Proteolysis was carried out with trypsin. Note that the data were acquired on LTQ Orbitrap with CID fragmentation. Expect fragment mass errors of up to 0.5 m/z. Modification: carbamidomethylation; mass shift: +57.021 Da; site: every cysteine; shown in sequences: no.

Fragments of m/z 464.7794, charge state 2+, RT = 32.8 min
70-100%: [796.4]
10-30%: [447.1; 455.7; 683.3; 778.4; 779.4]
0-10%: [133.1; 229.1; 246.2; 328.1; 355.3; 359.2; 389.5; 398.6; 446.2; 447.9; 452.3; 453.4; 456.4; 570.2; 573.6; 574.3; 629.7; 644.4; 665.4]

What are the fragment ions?
y1 = 133.1 | y2 = 246.2 | y3 = 359.2 | y5 = 574.3 | b5 = 570.2 | b6 = 683.3 | b7 = 796.4 | b6-H2O = 665.4 | b7-H2O = 778.4 | b7-NH3 = 779.4 | parent-H2O^2 = 455.7

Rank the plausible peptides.
QLINTLLN
Assignment confidence: 90%

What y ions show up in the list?
y1, y2, y3 and y5.

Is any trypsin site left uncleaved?
Zero.

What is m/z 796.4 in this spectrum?
At m/z 796.4: b7, corresponding to the first 7 residues (QLINTLL), charge 1+.